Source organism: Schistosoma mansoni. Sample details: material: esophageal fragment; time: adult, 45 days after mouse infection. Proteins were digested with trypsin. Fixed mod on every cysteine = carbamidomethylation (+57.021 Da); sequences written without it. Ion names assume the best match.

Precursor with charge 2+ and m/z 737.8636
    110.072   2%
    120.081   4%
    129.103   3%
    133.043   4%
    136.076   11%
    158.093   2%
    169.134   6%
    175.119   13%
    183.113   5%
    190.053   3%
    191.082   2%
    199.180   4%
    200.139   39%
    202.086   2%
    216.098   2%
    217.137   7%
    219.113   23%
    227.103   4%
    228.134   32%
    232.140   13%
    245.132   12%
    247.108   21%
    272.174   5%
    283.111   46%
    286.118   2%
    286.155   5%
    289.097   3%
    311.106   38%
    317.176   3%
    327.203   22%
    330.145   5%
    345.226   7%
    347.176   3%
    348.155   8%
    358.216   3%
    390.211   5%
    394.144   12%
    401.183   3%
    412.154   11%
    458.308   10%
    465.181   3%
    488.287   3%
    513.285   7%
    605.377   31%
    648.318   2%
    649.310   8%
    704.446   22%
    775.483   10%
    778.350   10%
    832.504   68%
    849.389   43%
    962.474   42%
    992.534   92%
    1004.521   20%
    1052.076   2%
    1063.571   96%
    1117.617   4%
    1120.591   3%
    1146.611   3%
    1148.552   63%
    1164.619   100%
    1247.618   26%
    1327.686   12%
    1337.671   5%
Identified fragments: 175.119 -> y1, 232.140 -> y2, 345.226 -> y3, 458.308 -> y4, 605.377 -> y5, 704.446 -> y6, 775.483 -> y7, 832.504 -> y8, 992.534 -> y9, 1063.571 -> y10, 1164.619 -> y11, 1327.686 -> y12, 311.106 -> b2, 412.154 -> b3, 158.093 -> y1-NH3, 1146.611 -> y11-H2O, 247.108 -> b2-CH4SO, 348.155 -> b3-CH4SO, 394.144 -> b3-H2O, 465.181 -> b4-H2O, 283.111 -> a2, 228.134 -> internal GAV, 289.097 -> internal ACG, 120.081 -> imm. F, 133.043 -> imm. C(cam), 136.076 -> imm. Y
Shortlist: {"M[Oxidation]YTACGAVFLLGR": "99%"}
PTMs: oxidation on M1; Formula: C65H103N17O18S2; Backbone bonds with an ion: 12 of 12; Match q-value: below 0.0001; Source protein: Glutathione S-transferase 3, mitochondrial (A0A5K4FCX1); Protein positions: 96-108